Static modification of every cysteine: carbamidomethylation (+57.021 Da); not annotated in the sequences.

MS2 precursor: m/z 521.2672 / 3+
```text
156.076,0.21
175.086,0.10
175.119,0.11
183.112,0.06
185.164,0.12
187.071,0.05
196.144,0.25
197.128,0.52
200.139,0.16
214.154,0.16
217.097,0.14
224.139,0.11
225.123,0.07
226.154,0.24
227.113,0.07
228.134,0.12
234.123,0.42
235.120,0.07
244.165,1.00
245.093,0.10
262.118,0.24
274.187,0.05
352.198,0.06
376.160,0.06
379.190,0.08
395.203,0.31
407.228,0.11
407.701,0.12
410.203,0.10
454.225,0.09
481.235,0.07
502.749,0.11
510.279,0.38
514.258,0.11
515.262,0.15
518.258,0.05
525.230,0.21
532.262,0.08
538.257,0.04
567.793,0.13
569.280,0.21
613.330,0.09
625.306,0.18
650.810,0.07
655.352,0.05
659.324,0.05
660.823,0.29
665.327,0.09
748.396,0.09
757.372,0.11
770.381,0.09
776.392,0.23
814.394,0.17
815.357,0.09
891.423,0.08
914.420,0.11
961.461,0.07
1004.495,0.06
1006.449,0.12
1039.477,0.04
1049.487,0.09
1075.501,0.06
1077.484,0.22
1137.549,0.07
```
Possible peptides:
1. QLADDLRDEVYPK (99%)
Elemental formula: C68H108N18O24; Explained intensity: 39%; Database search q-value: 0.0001; Protein match: ATP-dependent protease ATPase subunit HslU (hslU, Q5LLP0); Protein positions: 39-51; Organism: Ruegeria pomeroyi; Order taken from the database: Q1-L2, L6-V10, P12-K13
Ion assignments: [(214.154, "a2+"), (224.139, "b2-H2O+"), (225.123, "b2-NH3+"), (226.154, "y2-H2O+"), (244.165, "y2+"), (407.228, "y3+"), (410.203, "b4-H2O+"), (510.279, "y8++"), (514.258, "int(LRDE)"), (515.262, "precursor-H2O+++"), (525.230, "b5-H2O+"), (567.793, "y9++"), (569.280, "b10-H2O++"), (625.306, "y10++"), (650.810, "b11-H2O++"), (660.823, "y11++"), (1039.477, "b9-NH3+"), (1137.549, "b10-H2O+")]

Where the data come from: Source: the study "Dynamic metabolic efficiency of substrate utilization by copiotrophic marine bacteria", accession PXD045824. The study covers Alteromonas macleodii and Ruegeria pomeroyi DSS-3. Experimental condition: strain: DSS-3; material: cells; medium: acetate. The proteins were cleaved with trypsin. Instrument: Orbitrap Fusion.